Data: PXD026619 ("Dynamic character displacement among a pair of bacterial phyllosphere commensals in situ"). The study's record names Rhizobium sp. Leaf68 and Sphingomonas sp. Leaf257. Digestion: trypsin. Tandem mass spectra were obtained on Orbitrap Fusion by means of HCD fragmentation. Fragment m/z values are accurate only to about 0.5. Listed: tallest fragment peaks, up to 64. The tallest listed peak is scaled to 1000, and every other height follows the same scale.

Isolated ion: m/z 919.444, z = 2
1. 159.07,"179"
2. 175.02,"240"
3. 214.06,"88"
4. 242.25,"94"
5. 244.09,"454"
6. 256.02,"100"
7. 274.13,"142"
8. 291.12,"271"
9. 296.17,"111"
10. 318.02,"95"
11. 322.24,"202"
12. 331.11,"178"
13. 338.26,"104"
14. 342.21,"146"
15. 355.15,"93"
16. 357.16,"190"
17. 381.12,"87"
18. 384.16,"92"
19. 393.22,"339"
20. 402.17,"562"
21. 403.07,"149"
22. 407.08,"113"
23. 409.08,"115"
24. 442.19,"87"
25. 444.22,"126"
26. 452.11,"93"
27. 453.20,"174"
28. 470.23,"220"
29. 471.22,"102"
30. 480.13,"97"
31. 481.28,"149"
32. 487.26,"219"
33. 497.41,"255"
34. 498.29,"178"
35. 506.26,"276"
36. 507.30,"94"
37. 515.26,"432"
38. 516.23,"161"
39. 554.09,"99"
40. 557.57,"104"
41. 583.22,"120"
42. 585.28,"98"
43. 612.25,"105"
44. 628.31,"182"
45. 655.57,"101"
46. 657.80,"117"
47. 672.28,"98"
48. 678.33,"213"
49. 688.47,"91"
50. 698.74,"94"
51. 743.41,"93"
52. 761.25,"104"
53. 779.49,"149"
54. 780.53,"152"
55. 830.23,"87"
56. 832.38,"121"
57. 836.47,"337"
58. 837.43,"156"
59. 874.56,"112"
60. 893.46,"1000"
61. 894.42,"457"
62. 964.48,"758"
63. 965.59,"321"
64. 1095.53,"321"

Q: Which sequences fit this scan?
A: ASDQILDMAGGTGDIAFR (prob. 99%)

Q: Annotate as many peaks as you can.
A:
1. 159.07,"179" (b2+)
2. 175.02,"240" (y1+)
3. 214.06,"88" (?)
4. 242.25,"94" (?)
5. 244.09,"454" (?)
6. 256.02,"100" (b3-H2O+)
7. 274.13,"142" (b3+)
8. 291.12,"271" (?)
9. 296.17,"111" (?)
10. 318.02,"95" (?)
11. 322.24,"202" (y2+)
12. 331.11,"178" (?)
13. 338.26,"104" (?)
14. 342.21,"146" (?)
15. 355.15,"93" (?)
16. 357.16,"190" (?)
17. 381.12,"87" (?)
18. 384.16,"92" (b4-H2O+)
19. 393.22,"339" (y3+)
20. 402.17,"562" (b4+)
21. 403.07,"149" (b4+ isotope)
22. 407.08,"113" (?)
23. 409.08,"115" (?)
24. 442.19,"87" (?)
25. 444.22,"126" (?)
26. 452.11,"93" (?)
27. 453.20,"174" (?)
28. 470.23,"220" (?)
29. 471.22,"102" (?)
30. 480.13,"97" (?)
31. 481.28,"149" (?)
32. 487.26,"219" (a5+)
33. 497.41,"255" (?)
34. 498.29,"178" (?)
35. 506.26,"276" (y4+)
36. 507.30,"94" (y4+ isotope)
37. 515.26,"432" (b5+)
38. 516.23,"161" (b5+ isotope)
39. 554.09,"99" (?)
40. 557.57,"104" (?)
41. 583.22,"120" (?)
42. 585.28,"98" (?)
43. 612.25,"105" (?)
44. 628.31,"182" (b6+)
45. 655.57,"101" (?)
46. 657.80,"117" (?)
47. 672.28,"98" (?)
48. 678.33,"213" (y6+)
49. 688.47,"91" (?)
50. 698.74,"94" (?)
51. 743.41,"93" (b7+)
52. 761.25,"104" (?)
53. 779.49,"149" (y7+)
54. 780.53,"152" (?)
55. 830.23,"87" (?)
56. 832.38,"121" (?)
57. 836.47,"337" (y8+)
58. 837.43,"156" (y8+ isotope)
59. 874.56,"112" (?)
60. 893.46,"1000" (y9+)
61. 894.42,"457" (y9+ isotope)
62. 964.48,"758" (y10+)
63. 965.59,"321" (y10+ isotope)
64. 1095.53,"321" (y11+)

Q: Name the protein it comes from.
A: Ubiquinone/menaquinone biosynthesis C-methyltransferase UbiE (ubiE, A0A147J1L4, Sphingomonas sanguinis), residues 59 to 76.

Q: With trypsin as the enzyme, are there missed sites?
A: Missed cleavages: none.

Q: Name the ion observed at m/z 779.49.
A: m/z 779.49: y7+, the last 7 residues (TGDIAFR), charge 1+.

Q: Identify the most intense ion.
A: It is y9+ at m/z 893.46: the last 9 residues (GGTGDIAFR), charge 1+.